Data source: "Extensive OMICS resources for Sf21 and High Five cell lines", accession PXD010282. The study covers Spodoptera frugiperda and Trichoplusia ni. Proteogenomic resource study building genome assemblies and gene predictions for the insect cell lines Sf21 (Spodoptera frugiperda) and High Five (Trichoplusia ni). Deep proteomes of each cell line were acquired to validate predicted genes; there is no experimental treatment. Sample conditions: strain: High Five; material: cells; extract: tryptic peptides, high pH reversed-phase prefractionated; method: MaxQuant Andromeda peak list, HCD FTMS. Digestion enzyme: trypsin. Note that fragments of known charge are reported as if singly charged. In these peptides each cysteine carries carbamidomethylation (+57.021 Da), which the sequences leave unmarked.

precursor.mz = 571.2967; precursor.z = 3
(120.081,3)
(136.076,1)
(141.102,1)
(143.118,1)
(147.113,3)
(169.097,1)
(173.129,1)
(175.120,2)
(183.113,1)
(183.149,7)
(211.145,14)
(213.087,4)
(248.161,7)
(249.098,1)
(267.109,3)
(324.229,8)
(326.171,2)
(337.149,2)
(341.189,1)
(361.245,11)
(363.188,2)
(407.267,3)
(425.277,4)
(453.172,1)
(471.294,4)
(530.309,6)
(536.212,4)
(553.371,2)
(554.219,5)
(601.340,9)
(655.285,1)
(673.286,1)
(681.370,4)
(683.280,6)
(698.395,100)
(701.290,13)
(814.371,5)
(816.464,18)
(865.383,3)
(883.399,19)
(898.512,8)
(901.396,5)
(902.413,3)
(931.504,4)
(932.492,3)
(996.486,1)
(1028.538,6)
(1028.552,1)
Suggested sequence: EHADTFLSLPANQLR
Estimated probability: 99%
Could also be: none
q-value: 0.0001; Protein match: RNA-binding protein 28 (LOC113500134, A0A7E5W7H9); Species: Trichoplusia ni; Precursor neutral mass: 1710.868 Da; Stretches of unproven order: E1-H2, A3-D4, N12-L14
What each peak is: 120.081 -> imm F; 141.102 -> int(PA-CO); 169.097 -> int(PA); 175.120 -> y1; 183.149 -> int(LP-CO); 211.145 -> int(LP); 249.098 -> b2-H2O; 267.109 -> b2; 341.189 -> y6-NH3++; 453.172 -> b4; 530.309 -> y4; 536.212 -> b5-H2O; 554.219 -> b5; 601.340 -> y5; 681.370 -> y6-NH3; 683.280 -> b6-H2O; 698.395 -> y6; 701.290 -> b6; 814.371 -> b7; 883.399 -> b8-H2O; 898.512 -> y8; 901.396 -> b8; 996.486 -> b9-H2O